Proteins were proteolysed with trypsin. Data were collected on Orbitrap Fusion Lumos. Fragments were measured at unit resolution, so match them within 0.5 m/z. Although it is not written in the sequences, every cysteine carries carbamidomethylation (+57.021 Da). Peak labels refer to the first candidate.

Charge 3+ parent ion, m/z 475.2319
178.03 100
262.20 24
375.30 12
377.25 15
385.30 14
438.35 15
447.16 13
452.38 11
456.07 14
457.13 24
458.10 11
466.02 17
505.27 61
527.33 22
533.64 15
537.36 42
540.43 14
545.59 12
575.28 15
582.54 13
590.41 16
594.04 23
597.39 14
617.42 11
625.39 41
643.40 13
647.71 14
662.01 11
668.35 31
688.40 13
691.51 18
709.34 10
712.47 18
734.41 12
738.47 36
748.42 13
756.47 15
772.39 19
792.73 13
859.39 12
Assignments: y2 +SR (262.20); y3 +D (377.25); y5 +GA (505.27); y6 +Y (668.35); y8++ +EL (456.07); y10++ +IR (590.41); b5 (643.40); b6 +L (756.47); b11++ (625.39); b6-H2O (738.47)
Interpretation: EDIRELYGADSR
Probability: 0.99
Elemental formula: C59H94N18O23
Monoisotopic mass: 1422.6739 Da
Precursor error: -0.0 ppm
Bond coverage: 8 of 11
Observed mass: 1422.674 Da
Order taken from the database: E1-D2, I3-R4, G8-A9